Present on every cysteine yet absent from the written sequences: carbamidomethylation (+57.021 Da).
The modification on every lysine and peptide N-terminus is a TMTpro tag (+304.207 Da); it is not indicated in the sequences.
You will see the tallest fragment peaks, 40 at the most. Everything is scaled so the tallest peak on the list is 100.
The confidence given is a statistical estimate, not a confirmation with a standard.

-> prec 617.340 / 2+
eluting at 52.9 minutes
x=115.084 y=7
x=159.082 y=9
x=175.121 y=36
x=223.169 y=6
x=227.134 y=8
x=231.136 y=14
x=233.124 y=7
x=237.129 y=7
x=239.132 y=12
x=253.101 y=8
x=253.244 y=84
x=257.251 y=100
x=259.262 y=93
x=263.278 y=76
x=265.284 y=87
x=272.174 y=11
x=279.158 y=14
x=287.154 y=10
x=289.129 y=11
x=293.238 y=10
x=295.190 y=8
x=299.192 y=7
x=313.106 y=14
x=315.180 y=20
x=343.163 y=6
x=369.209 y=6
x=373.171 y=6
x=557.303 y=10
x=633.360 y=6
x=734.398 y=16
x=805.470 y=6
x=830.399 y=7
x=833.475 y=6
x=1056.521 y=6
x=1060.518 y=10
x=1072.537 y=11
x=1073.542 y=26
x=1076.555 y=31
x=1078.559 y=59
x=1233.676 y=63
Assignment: VGSEGVEPR (probable)
Modifications: only the fixed ones | Molecular formula: C46[13C]7H89N13[15N]2O18 | Theoretical neutral mass: 1232.6686 Da | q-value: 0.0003 | From protein: URB2 ribosome biogenesis 2 homolog (S. cerevisiae) (Urb2, G3GX18) | Residues: 860-868 | Protein's organism: Cricetulus griseus | Measured neutral mass: 1232.665 Da | Residues the ladder does not order: G2-E4
Peak assignments: 175.121 (y(1)), 272.174 (y(2)), 279.158 (y(5)^2), 557.303 (y(5)), 734.398 (b(5)), 830.399 (y(8)), 833.475 (b(6))

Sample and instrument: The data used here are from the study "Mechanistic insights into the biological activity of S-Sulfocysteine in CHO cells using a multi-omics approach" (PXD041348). Source organism: Cricetulus griseus. Conditions of this sample: run type: fraction series; strain: CHO-K1 GS; material: cells; extract: tryptic peptides, high pH reversed-phase fraction; fraction: fraction 1. Proteins were proteolysed with trypsin. Mass spectrometer: timsTOF Pro.